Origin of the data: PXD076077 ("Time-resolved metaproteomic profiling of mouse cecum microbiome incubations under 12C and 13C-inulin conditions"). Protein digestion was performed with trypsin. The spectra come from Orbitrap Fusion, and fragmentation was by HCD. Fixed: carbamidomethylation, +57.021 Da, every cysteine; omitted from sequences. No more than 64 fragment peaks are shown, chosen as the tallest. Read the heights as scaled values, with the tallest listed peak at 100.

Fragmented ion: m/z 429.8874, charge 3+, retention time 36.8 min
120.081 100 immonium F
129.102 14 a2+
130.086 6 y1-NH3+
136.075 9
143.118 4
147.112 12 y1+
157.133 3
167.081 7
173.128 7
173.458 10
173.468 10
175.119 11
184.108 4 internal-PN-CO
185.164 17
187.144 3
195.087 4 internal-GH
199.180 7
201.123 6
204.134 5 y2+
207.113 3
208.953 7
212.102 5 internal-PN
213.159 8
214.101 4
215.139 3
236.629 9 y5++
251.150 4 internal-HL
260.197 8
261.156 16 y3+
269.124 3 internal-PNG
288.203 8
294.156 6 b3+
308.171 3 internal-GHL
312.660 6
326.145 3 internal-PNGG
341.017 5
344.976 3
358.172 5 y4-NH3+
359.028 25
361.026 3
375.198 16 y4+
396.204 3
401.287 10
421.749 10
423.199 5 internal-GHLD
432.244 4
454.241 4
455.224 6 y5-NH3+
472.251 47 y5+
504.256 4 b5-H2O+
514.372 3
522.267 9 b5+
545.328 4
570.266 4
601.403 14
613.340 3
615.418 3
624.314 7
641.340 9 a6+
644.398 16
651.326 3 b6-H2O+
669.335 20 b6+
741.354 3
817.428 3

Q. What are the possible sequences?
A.
#1 VGHLDFFPNGGK [99%]